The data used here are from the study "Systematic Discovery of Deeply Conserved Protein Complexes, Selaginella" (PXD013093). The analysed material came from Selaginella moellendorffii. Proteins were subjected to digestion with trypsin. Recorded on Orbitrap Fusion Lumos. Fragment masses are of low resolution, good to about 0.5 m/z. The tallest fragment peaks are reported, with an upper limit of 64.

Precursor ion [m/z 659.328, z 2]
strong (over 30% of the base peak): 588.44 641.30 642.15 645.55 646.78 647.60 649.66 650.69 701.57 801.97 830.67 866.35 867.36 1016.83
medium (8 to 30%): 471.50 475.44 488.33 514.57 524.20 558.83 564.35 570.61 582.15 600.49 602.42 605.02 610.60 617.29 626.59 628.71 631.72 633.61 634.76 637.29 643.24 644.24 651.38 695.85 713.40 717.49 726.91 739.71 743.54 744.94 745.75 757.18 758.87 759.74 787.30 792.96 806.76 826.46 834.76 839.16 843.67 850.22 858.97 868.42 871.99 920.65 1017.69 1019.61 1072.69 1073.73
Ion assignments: y4 475.44, b3 488.33, y5 588.44, b4 617.29, p-H2O++ 650.69, y6 701.57, y7 830.67, y8 1016.83, y8 isotope 1017.69, b8 1072.69, b8 isotope 1073.73
Best candidate: WDWELLNDVK 99%
Modifications: none
Formula: C62H88N14O18
Theoretical neutral mass: 1316.6401 Da
Bonds covered: 6 of 9
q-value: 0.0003
Order not shown by the fragments: W1-D2, N7-D8, V9-K10